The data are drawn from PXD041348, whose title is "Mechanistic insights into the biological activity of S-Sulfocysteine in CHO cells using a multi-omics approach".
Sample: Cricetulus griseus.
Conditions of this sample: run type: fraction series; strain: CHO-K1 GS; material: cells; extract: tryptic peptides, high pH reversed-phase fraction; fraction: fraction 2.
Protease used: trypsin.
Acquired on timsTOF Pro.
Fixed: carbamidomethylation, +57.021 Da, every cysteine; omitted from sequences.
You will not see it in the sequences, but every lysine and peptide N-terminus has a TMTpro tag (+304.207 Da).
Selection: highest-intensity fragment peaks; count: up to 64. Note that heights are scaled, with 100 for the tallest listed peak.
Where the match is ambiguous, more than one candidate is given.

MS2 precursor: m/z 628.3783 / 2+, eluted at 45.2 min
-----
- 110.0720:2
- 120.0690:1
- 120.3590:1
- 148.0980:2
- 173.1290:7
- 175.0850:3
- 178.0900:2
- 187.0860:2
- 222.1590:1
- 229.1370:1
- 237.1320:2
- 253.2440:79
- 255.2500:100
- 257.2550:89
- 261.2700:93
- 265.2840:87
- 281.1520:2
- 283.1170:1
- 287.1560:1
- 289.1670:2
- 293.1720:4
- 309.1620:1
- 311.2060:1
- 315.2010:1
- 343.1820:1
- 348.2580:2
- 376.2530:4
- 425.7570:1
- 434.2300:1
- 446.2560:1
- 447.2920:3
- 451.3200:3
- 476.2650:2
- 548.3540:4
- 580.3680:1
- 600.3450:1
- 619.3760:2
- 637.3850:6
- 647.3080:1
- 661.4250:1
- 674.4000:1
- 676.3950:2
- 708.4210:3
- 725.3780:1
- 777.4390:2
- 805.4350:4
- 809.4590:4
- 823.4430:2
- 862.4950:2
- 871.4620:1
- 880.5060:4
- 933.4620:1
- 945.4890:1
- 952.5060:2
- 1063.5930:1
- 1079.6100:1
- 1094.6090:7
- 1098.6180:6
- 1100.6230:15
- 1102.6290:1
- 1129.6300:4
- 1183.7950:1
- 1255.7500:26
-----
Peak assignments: 451.32 y1; 580.37 y2; 637.39 y3; 708.42 y4; 809.46 y5; 880.51 y6; 376.25 b1; 447.29 b2; 619.38 b4; 676.40 b5; 805.44 b6; 862.50 y6-H2O; 348.26 a1; 777.44 a6; 1255.75 p
ID: AATAGEK - 90%
PTMs: only the fixed ones
Monoisotopic mass: 1254.7429 Da
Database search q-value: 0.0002
Neutral mass: 1254.742 Da
Order not shown by the fragments: none